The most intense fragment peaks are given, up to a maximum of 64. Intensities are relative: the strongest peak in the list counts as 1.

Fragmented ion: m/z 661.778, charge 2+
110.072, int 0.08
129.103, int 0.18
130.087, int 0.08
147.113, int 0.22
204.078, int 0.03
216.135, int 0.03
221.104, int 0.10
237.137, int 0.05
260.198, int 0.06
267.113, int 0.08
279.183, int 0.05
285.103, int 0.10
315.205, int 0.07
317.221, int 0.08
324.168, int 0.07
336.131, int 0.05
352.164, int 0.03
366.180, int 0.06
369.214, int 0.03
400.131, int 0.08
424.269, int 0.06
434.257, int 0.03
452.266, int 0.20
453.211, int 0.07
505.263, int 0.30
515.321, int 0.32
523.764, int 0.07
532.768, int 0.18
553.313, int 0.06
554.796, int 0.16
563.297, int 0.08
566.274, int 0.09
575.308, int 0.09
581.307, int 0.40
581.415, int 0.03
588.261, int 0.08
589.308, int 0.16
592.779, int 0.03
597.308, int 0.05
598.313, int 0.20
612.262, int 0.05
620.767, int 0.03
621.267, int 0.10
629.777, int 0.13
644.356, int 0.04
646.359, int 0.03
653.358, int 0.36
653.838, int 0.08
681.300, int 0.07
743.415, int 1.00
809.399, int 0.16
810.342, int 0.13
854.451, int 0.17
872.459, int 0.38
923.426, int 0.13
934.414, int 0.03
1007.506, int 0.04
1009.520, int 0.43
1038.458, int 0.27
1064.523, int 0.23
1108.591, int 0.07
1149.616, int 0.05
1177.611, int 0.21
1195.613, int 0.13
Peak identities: 566.274 [y(5)], 681.300 [y(6)], 810.342 [y(7)], 923.426 [y(8)], 1038.458 [y(9)], 588.261 [y(10) 2+], 285.103 [b(2)], 400.131 [b(3)], 453.211 [y(8)-H2O 2+], 221.104 [b(2)-CH4SO], 336.131 [b(3)-CH4SO], 629.777 [parent-CH4SO 2+], 110.072 [Imm-H]
Best match: M[+15.9949]HDLEDNGYGR
Match confidence: probable, 90%
Other contenders: n/a
Mods: oxidation on M1
Chemical formula: C53H79N17O21S
Theoretical neutral mass: 1321.5357 Da
Bond coverage: 6 of 10
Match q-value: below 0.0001
Source protein: F420-dependent formate dehydrogenase 1 subunit beta (fdhB1, Q6LXQ2)
Residues: 172-182
Taxon: Methanococcus maripaludis
Probably mixed in: KSVHEPMPTGIK/2 at m/z 662.36, with 147.113 [y(1)], 216.135 [b(2)], 260.198 [y(2)], 315.205 [b(3)], 317.221 [y(3)], 452.266 [b(4)], 515.321 [y(5)], 581.307 [b(5)], 646.359 [y(6)], 743.415 [y(7)], 809.399 [b(7)], 872.459 [y(8)], 1007.506 [b(9)], 1009.520 [y(9)], 1064.523 [b(10)], 1108.591 [y(10)], 1177.611 [b(11)], 1195.613 [y(11)]

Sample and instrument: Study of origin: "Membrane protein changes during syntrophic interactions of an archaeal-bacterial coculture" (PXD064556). The study's record names Nitratidesulfovibrio vulgaris str. Hildenborough and Methanococcus maripaludis S2. Sample details: material: whole cells; medium: CCMA medium, anaerobic, 37 °C; time: stationary phase. Cleaved with trypsin. Mass spectrometer Orbitrap Exploris 480, fragmentation HCD.